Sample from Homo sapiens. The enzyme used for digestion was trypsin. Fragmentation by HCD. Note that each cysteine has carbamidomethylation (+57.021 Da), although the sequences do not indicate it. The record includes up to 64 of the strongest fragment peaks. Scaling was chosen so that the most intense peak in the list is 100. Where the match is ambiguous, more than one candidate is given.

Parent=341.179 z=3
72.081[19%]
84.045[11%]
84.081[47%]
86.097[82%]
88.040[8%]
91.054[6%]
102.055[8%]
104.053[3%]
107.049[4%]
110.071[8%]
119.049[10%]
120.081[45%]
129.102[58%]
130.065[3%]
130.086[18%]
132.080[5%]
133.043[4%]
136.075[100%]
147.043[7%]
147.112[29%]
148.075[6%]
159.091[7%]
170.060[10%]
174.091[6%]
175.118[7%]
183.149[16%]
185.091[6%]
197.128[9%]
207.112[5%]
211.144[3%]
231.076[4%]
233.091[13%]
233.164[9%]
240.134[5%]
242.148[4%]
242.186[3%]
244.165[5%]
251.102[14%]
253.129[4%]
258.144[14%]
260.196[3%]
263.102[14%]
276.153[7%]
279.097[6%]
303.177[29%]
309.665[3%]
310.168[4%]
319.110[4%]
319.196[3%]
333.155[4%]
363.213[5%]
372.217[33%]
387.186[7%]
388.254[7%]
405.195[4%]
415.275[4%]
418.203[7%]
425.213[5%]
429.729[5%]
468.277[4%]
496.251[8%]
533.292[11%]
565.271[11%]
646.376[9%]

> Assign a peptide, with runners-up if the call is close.
YDPLKEEK - confident, 99%

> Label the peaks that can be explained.
E-H2O immonium (84.045), K-NH3 immonium (84.081), L/I immonium (86.097), D immonium (88.040), E immonium (102.055), y1-H2O (129.102), y1-NH3 (130.086), Y immonium (136.075), y1 (147.112), int(PL-CO) (183.149), int(PL) (211.144), int(LK) (242.186), a2 (251.102), y2-H2O (258.144), y2 (276.153), b2 (279.097), y6-H2O^2 (363.213), y6^2 (372.217), y3-H2O (387.186), y3 (405.195), y7^2 (429.729), int(PLKE) (468.277), y4 (533.292), y5 (646.376)